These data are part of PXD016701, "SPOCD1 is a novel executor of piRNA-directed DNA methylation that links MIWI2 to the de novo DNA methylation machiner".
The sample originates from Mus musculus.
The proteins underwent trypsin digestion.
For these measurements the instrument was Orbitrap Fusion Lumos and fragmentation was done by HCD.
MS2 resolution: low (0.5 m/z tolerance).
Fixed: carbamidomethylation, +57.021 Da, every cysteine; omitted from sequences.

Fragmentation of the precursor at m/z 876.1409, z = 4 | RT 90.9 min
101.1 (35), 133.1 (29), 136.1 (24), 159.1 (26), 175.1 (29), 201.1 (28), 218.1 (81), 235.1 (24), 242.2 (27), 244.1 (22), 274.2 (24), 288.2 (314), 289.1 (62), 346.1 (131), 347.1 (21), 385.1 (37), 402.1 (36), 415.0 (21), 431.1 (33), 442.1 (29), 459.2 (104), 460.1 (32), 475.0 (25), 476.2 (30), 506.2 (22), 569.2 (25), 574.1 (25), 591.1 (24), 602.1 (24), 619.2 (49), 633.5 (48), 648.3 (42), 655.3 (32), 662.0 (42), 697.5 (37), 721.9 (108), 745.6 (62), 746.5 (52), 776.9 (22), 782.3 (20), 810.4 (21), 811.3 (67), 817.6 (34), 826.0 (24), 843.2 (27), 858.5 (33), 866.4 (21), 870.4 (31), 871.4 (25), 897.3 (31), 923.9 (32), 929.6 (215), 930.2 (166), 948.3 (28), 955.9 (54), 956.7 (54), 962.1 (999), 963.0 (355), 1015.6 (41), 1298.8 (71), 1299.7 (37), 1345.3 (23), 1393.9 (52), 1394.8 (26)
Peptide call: GCQLCPPYGSEGFREICPAGPGYHYSASDLR
Reliability: 99%
Molecular formula: C151H221N43O48S3; Bond coverage: 11 of 30; From protein: Latent-transforming growth factor beta-binding protein 4 (Ltbp4, Q8K4G1); Taxon: Mus musculus; Residues whose order the peaks leave open: G1-C2, Y8-I16, C17-H24, S26-D29
Assigned peaks: 962.1 (y26(3+)), 288.2 (y2), 929.6 (y25(3+)), 346.1 (b3), 459.2 (b4), 218.1 (b2), 811.3 (y7), 619.2 (b5), 648.3 (y6), 385.1 (y3-H2O), 431.1 (a4), 460.1 (b4 isotope), 442.1 (b4-NH3), 175.1 (y1), 136.1 (Imm-Y), 826.0 (y15(2+)), 602.1 (b5-NH3), 1345.3 (y24(2+))